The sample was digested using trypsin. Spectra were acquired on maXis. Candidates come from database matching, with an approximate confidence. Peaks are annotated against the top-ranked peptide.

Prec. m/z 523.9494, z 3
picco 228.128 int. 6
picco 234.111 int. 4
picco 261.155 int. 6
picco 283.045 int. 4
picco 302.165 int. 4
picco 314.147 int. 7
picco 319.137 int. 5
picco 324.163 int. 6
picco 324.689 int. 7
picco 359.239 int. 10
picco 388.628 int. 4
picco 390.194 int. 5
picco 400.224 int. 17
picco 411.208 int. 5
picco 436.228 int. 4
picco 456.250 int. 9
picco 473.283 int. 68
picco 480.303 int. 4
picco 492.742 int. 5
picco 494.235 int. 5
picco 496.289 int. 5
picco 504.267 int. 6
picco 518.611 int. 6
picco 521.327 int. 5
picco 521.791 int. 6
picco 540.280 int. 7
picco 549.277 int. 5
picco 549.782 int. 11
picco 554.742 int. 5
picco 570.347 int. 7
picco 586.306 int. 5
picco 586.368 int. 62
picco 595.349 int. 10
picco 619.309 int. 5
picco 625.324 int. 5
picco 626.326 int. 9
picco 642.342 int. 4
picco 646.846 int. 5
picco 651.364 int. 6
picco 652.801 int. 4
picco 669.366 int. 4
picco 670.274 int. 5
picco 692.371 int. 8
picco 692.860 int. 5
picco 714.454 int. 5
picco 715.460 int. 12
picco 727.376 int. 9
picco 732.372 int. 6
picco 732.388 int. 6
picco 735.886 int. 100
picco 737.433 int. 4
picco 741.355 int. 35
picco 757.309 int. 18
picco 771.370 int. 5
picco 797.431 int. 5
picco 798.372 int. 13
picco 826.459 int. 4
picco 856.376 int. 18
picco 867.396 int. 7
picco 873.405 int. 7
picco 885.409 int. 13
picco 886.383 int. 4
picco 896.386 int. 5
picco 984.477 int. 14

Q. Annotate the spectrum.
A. 359.239: y3, 473.283: y4, 586.368: y5, 714.454: y6, 692.371: y12^2, 735.886: y13^2, 400.224: b4, 626.326: b6, 741.355: b7, 856.376: b8, 984.477: b9, 492.742: b9^2, 549.277: b10^2, 456.250: y4-NH3, 727.376: y13-NH3^2, 540.280: b10-H2O^2

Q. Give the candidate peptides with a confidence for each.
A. VSGRPEDDKINLAR (secure)

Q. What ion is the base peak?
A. The identity of the m/z 735.886 peak is y13^2: the last 13 residues (SGRPEDDKINLAR), charge 2+.

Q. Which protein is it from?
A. (thale cress) hypothetical protein (AXX17_At3g04570, A0A384LLQ1), residues 503 to 516 (other genes whose proteins hold it: 2).